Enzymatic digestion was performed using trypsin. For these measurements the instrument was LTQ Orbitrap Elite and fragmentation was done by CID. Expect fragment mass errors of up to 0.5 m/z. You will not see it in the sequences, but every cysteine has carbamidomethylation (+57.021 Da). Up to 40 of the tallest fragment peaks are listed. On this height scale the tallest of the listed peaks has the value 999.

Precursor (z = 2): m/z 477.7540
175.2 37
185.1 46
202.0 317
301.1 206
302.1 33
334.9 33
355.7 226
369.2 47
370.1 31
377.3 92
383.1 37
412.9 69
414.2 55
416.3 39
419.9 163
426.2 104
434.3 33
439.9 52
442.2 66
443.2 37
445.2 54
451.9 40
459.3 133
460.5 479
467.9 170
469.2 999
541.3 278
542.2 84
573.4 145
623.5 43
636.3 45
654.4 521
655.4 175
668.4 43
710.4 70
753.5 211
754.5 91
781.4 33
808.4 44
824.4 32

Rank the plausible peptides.
SNVIDAAHK
Chance of being right: 99%
Next best: none close

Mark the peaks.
{"185.1": "b2-NH3", "202.0": "b2", "301.1": "b3", "377.3": "y7^2", "414.2": "b4", "426.2": "y4", "434.3": "y8^2", "469.2": "prec-H2O^2", "541.3": "y5", "542.2": "y5+i", "636.3": "y6-H2O", "654.4": "y6", "655.4": "y6+i", "753.5": "y7", "754.5": "y7+i", "808.4": "b8"}

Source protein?
Phosphoenolpyruvate-protein phosphotransferase (HNR31_000980, A0A7W0BY37), residues 487 to 495.